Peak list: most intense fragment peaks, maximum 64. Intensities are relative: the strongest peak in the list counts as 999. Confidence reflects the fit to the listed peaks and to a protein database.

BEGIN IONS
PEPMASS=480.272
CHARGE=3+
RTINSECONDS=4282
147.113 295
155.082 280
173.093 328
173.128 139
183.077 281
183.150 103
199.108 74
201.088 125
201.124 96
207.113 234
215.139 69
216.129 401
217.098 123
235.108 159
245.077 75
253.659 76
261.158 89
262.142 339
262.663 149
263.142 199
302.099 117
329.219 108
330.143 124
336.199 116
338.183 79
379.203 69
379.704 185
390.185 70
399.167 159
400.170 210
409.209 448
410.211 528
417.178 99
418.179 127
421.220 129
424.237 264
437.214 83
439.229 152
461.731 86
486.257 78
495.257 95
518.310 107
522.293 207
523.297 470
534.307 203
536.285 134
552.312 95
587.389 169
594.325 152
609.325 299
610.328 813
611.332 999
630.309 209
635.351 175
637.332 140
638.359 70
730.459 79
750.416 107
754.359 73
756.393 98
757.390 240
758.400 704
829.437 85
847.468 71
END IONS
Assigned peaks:
ion	m/z
y1+	147.11
y2+	261.16
y4+	495.26
y5+	594.33
b2+	201.09
b4+	437.21
b5+	536.29
b6+	635.35
b2-H2O+	183.08
a2+	173.09
Putative peptide: AEHVVVPIVSFNK [fairly high]
Bond coverage: 8 of 12 | Protein: MORC family CW-type zinc finger 3 (MORC3, A0ABI0NXW8) | Protein's organism: Bos taurus
Likely co-fragmented peptide: EAFSLFDK (2+), giving y2+ 262.14, y3+ 409.21, y4+ 522.29, y5+ 609.33, y6+ 756.39

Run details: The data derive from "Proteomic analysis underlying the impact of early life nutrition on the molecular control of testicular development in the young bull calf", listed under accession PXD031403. The biological source of the sample is Bos taurus. Sample details: material: testes parenchyma. Proteolysis: trypsin. Measured on Q Exactive (HCD).